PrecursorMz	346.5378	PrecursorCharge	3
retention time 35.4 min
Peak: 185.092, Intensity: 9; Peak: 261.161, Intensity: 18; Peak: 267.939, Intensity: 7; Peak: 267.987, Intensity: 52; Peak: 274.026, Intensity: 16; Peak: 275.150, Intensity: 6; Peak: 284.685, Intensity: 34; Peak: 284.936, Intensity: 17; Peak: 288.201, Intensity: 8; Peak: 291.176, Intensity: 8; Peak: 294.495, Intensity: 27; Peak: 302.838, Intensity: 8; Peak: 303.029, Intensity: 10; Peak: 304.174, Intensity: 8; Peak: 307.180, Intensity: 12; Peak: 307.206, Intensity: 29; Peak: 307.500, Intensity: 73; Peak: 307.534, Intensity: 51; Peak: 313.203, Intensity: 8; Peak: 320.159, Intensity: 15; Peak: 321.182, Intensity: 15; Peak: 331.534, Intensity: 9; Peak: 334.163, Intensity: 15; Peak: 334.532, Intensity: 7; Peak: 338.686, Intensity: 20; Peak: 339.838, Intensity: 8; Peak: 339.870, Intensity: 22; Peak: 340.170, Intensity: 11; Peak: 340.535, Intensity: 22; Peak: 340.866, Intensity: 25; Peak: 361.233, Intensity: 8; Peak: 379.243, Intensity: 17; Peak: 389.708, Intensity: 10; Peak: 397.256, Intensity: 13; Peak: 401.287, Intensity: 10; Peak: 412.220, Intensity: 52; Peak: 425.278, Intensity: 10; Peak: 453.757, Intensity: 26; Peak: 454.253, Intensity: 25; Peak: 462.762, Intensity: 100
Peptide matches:
1. FRSLHHKL - probable, 90%
Modifications: none | Elemental formula: C48H76N16O10 | Calculated monoisotopic mass: 1036.5930 Da | Precursor error: -1.4 ppm | Explained intensity: 16% | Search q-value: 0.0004 | Protein's organism: Homo sapiens | Observed mass: 1036.592 Da | Order not shown by the fragments: F1-R2, S3-H5
Fragment annotation:
m/z 304.174: b2
m/z 321.182: b5++
m/z 340.535: prec-H2O+++
m/z 340.866: prec-NH3+++
m/z 379.243: y3-H2O
m/z 389.708: b6++
m/z 397.256: y3
m/z 453.757: b7++

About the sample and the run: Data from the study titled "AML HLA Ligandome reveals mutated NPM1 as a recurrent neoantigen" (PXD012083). The sample was taken from Homo sapiens. Recorded for this sample: material: peripheral blood mononuclear cells; clinical group: acute myeloid leukemia; extract: HLA-bound peptides (immunoprecipitation). Sample preparation did not include digestion with a protease. Fragmentation = CID.